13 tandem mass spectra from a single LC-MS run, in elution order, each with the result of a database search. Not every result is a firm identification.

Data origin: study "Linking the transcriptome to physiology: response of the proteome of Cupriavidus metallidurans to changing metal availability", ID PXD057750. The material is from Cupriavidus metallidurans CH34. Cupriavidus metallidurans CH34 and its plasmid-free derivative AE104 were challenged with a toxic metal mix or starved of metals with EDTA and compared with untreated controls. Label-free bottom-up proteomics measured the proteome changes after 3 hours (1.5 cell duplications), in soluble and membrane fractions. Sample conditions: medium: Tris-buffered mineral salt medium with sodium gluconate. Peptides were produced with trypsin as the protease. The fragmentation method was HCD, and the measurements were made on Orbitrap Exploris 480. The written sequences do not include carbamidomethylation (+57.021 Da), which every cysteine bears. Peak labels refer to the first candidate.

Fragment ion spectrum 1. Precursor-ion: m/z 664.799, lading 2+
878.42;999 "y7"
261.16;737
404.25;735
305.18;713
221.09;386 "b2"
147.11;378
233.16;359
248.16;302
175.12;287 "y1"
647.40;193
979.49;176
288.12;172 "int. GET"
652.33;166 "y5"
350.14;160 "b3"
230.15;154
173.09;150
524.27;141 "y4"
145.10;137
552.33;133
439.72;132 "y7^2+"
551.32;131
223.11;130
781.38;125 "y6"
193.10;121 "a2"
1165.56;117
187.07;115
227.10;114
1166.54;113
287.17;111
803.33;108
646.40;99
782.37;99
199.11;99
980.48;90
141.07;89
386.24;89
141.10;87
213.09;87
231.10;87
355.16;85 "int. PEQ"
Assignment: YGETPEQAMFR 0.99
Modified residues: none | Monoisotopic mass: 1327.5867 Da | Intensity explained: 32% | Bond coverage: 7 of 10

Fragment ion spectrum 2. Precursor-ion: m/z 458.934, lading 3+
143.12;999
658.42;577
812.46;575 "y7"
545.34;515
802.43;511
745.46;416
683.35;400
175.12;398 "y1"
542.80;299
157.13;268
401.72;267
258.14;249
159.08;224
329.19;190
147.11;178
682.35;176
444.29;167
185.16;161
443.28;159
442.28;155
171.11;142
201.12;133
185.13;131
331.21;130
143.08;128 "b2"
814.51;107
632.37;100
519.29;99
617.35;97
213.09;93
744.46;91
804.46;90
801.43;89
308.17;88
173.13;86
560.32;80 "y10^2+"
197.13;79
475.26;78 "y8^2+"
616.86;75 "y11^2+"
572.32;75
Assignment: AALGLHPQLVAER 0.90
Modified residues: none | Monoisotopic mass: 1373.7779 Da | Intensity explained: 15% | Bond coverage: 5 of 12

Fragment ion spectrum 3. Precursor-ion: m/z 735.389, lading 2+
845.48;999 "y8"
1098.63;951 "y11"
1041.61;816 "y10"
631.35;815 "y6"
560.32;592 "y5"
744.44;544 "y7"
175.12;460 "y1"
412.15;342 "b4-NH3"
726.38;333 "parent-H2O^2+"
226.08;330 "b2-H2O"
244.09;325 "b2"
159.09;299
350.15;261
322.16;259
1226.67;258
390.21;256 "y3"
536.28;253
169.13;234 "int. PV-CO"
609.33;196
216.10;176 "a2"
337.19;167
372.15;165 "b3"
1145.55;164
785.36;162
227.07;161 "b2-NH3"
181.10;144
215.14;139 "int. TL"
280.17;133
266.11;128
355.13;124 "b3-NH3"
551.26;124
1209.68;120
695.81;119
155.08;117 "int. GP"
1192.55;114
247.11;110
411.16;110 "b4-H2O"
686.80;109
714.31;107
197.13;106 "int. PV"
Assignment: QDQGPVTLAGISQR 0.99
Modified residues: none | Monoisotopic mass: 1468.7634 Da | Intensity explained: 71% | Bond coverage: 9 of 13

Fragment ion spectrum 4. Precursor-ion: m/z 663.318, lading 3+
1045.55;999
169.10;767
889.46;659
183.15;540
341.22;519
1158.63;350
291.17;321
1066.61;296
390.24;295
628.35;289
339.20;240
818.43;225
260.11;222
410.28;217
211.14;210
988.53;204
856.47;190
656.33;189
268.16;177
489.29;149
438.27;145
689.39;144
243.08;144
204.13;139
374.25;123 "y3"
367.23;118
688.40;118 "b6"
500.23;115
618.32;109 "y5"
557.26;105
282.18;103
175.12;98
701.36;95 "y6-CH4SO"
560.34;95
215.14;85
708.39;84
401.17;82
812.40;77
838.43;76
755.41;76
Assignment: KALLDFYEDQM[+15.9949]EDARK 0.60; else another sequence or form 0.40

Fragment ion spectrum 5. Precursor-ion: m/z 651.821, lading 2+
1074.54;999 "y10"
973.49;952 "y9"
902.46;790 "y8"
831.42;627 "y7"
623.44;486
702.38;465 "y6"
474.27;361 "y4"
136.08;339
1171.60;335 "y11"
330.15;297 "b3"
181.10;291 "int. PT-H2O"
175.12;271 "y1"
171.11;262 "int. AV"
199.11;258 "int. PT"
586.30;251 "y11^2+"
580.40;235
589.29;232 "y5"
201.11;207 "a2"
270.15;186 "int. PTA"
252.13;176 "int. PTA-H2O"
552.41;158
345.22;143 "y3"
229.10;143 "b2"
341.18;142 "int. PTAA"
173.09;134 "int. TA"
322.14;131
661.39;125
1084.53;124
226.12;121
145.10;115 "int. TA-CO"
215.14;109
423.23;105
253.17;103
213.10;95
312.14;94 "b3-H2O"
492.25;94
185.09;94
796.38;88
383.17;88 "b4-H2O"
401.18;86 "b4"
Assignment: MPTAAELDEAVR 0.99
Modified residues: none | Monoisotopic mass: 1301.6286 Da | Intensity explained: 77% | Bond coverage: 10 of 11

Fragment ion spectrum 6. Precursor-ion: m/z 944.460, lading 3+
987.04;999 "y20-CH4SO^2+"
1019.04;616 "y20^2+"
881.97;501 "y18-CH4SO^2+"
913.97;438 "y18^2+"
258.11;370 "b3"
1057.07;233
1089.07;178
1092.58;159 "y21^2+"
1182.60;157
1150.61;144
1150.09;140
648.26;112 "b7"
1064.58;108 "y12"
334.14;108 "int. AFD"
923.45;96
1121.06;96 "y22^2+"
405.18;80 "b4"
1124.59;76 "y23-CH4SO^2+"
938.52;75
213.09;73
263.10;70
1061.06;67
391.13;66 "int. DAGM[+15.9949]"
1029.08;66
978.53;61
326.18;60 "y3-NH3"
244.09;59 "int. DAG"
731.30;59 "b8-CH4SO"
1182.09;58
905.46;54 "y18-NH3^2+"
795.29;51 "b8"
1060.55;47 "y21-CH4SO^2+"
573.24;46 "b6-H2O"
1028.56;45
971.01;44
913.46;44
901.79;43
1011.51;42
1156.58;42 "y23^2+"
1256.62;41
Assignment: DAAFDAGM[+15.9949]PIPAQM[+15.9949]YRPGAAGPVATPAR 0.90
Modified residues: oxidation on M8 and oxidation on M14 | Monoisotopic mass: 2830.3531 Da | Intensity explained: 71% | Bond coverage: 8 of 27

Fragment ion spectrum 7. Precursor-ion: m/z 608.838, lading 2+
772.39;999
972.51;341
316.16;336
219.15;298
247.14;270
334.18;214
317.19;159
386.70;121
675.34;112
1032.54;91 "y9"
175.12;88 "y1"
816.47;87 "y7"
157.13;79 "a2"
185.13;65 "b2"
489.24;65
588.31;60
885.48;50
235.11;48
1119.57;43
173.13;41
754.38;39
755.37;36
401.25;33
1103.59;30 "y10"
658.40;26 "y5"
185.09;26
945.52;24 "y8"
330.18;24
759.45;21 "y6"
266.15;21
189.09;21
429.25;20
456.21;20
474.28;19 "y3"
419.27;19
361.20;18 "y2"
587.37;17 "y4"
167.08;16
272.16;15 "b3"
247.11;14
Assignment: LASEGTALLWR 0.90
Modified residues: none | Monoisotopic mass: 1215.6612 Da | Intensity explained: 14% | Bond coverage: 10 of 10
Likely co-fragmented peptide: VFSLPSVGDAAR/2 at m/z 609.83, with b2 247.14, y3 317.19, b3 334.18, y5 489.24, y6 588.31, y7 675.34, y8 772.39, y9 885.48, y10 972.51, y11 1119.57

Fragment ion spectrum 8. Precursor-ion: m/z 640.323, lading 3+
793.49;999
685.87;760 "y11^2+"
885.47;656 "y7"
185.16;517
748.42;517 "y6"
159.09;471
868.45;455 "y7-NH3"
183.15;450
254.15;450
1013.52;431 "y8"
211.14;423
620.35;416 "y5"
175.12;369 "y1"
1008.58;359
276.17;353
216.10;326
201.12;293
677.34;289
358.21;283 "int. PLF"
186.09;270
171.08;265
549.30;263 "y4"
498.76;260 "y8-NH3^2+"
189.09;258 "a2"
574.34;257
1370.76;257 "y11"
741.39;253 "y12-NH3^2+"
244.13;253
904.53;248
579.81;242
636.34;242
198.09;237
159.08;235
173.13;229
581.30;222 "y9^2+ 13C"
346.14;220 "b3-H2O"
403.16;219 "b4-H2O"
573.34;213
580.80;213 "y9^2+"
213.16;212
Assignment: ESFGQPLFQHQAVQFR 0.99
Modified residues: none | Monoisotopic mass: 1917.9486 Da | Intensity explained: 44% | Bond coverage: 8 of 15

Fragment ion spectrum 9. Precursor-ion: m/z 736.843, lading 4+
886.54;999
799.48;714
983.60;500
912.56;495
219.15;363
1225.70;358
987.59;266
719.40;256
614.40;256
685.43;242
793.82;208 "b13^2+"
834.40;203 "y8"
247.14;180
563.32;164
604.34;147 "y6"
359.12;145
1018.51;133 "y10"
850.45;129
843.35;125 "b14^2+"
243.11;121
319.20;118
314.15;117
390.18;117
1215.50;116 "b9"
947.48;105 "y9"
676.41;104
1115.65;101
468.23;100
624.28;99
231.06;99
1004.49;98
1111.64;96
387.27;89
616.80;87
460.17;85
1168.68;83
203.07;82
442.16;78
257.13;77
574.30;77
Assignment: FYNCHHINEPGCGVLQAIDDGAISTR 0.90
Modified residues: only the fixed ones | Monoisotopic mass: 2943.3392 Da | Intensity explained: 13% | Bond coverage: 7 of 25
Likely co-fragmented peptide: VFGGQAINAGGIIVR/2 at m/z 736.42, with b2 247.14, y3 387.27, y6 614.40, y7 685.43, y8 799.48, y9 912.56, y10 983.60, y12 1168.68, y13 1225.70

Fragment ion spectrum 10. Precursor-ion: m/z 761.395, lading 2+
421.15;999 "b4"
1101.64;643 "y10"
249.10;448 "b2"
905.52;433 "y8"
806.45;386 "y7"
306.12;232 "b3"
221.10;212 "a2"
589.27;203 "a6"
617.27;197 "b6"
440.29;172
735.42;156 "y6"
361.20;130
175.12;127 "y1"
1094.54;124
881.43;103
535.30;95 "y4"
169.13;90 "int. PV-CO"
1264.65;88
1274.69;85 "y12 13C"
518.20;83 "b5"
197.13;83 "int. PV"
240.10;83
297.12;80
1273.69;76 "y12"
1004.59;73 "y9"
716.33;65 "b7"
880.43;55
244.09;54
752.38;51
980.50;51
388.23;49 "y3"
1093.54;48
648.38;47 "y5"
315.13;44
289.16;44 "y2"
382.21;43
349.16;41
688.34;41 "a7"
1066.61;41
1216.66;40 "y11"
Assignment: [-17.0265]-QHGDPVVASIFVNR 0.99
Modified residues: cyclisation to pyroglutamate on the N-terminus | Monoisotopic mass: 1520.7736 Da | Intensity explained: 80% | Bond coverage: 12 of 13

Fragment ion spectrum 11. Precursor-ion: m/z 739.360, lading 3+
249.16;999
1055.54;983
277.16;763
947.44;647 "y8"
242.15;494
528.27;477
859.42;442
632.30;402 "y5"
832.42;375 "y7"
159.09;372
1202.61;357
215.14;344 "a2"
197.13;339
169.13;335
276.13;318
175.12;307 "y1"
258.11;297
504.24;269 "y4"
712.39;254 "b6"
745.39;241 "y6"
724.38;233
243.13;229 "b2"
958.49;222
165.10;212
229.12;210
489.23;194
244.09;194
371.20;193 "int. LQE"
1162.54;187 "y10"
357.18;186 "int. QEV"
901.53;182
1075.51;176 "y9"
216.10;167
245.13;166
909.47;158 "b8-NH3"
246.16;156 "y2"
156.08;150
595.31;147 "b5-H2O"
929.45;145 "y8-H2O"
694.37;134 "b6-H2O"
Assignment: ELLQEVVDQSQDSLQEEAR 0.99
Modified residues: none | Monoisotopic mass: 2215.0604 Da | Intensity explained: 36% | Bond coverage: 11 of 18

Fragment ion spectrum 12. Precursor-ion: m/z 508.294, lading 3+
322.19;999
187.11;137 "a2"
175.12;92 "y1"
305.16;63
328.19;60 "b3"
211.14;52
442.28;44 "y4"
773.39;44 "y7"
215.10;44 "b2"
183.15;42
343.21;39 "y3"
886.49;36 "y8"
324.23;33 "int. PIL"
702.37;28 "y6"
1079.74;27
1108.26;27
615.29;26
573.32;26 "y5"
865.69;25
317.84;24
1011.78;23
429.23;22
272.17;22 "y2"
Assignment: DVLVPILAEMVAPR 0.99
Modified residues: none | Monoisotopic mass: 1521.8589 Da | Intensity explained: 31% | Bond coverage: 10 of 13

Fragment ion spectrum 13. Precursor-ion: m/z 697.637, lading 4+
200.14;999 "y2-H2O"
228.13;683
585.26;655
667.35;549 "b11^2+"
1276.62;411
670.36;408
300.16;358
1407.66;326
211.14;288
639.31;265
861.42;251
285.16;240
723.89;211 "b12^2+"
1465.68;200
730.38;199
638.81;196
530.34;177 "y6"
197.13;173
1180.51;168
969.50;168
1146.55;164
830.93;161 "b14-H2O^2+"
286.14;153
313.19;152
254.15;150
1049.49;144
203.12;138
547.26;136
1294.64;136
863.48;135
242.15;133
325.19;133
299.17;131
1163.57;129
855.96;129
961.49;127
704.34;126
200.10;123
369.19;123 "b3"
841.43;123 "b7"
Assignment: RPDPFVEHLLELMTPLAANIGAIAAK 0.60; else another sequence or form 0.40